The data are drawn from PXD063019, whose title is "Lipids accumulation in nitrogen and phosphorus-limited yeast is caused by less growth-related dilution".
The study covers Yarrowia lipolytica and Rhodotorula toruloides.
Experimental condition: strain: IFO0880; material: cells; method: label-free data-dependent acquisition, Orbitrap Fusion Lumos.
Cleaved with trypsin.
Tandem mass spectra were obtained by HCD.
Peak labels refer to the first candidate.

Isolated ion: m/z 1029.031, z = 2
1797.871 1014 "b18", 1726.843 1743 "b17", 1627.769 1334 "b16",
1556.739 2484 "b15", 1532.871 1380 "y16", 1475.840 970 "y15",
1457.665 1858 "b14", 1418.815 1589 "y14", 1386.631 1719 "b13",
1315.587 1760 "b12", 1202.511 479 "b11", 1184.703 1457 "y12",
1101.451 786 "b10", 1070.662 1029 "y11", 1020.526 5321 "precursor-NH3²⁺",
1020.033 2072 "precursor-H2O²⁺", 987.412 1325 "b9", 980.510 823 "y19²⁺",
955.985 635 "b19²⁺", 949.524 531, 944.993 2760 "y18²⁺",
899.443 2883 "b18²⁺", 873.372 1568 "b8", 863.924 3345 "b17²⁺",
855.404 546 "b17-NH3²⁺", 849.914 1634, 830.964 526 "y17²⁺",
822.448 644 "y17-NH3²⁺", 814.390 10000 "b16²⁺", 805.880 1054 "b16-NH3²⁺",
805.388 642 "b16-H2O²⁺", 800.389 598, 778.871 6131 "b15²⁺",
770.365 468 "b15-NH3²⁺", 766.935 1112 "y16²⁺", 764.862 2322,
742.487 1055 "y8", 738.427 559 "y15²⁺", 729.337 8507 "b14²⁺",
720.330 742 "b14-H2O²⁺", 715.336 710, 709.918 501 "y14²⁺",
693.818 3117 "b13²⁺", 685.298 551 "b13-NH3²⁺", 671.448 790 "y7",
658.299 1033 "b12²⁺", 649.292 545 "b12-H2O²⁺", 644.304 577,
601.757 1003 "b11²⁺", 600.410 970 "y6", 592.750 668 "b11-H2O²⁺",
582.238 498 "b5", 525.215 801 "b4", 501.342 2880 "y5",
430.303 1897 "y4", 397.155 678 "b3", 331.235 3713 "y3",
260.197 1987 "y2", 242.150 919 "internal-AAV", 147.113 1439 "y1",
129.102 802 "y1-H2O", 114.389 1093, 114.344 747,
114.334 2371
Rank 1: PAC(+125.05)QGGPHNNTIAAVAVALK (0.99)
PTMs: N-ethylmaleimide on C3
Elemental formula: C89H145N27O27S
Calculated mass: 2056.0524 Da
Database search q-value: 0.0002
Measured neutral mass: 2056.047 Da
Stretches of unproven order: P7-H8